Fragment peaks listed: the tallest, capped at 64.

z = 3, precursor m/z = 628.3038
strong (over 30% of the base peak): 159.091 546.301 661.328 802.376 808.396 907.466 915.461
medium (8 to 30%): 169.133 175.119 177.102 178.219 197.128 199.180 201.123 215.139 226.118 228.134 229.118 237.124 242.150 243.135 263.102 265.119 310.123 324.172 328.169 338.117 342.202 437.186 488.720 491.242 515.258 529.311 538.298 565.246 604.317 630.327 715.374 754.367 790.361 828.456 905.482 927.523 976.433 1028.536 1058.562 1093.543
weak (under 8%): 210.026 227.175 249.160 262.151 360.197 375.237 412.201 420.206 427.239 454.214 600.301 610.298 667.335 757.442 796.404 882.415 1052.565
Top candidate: C(pam)YVQPQWVFDSVNAR
Confidence: 0.75
Runners-up: -
Peak labels: y_1 = 175.12, y_3 = 360.20, y_5 = 546.30, y_6 = 661.33, y_7 = 808.40, y_8 = 907.47, y_9 = 1093.54, b_2 = 338.12, b_3 = 437.19, b_4 = 565.25, b_6 = 790.36, b_7 = 976.43, a_2 = 310.12, internal PQW = 412.20, imm. W = 159.09

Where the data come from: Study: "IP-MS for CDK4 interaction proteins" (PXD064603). The sample was prepared from Homo sapiens. Peptides were produced with trypsin as the protease. Instrument = Orbitrap Fusion Lumos; fragmentation = HCD.